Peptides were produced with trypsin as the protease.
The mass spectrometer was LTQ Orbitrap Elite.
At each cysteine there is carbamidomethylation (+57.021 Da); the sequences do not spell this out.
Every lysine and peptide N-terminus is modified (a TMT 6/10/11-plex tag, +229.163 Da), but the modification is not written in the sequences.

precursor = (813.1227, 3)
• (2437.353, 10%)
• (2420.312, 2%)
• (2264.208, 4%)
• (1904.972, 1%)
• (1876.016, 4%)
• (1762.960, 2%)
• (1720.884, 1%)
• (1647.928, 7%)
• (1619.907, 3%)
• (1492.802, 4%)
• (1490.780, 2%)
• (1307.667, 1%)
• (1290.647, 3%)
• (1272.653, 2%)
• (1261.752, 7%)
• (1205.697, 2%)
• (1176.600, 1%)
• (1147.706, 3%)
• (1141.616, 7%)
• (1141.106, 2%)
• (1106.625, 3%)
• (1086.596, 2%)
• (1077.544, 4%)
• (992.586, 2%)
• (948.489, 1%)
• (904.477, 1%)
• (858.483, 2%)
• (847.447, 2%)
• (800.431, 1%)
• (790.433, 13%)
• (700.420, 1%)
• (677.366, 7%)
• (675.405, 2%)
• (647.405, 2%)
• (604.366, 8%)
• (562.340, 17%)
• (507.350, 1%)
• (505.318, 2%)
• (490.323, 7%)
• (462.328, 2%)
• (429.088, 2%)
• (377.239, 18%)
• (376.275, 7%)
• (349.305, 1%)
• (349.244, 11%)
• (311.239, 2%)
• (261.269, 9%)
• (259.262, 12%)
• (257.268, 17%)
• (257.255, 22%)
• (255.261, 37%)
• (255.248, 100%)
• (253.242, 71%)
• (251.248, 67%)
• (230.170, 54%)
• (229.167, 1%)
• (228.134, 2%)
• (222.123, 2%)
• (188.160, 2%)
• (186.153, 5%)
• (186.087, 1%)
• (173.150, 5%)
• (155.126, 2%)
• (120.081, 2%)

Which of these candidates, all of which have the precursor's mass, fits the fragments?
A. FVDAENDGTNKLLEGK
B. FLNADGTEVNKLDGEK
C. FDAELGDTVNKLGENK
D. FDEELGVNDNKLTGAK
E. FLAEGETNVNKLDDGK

The peptide is FLNADGTEVNKLDGEK (B). Matched b and y fragment ions: 5 for A, 19 for B, 3 for C, 2 for D and 3 for E.

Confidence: very high
Matched peaks: 376.275 [y(1)], 505.318 [y(2)], 562.340 [y(3)], 677.366 [y(4)], 1147.706 [y(6)], 1261.752 [y(7)], 1762.960 [y(12)], 377.239 [b(1)], 490.323 [b(2)], 604.366 [b(3)], 675.405 [b(4)], 790.433 [b(5)], 847.447 [b(6)], 948.489 [b(7)], 1077.544 [b(8)], 1176.600 [b(9)], 1290.647 [b(10)], 1647.928 [b(11)], 1876.016 [b(13)], 1272.653 [b(10)-H2O], 349.244 [a(1)], 462.328 [a(2)], 647.405 [a(4)], 1619.907 [a(11)], 2437.353 [parent], 700.420 [internal-EVNK], 120.081 [imm(F)], 230.170 [cleaved tag]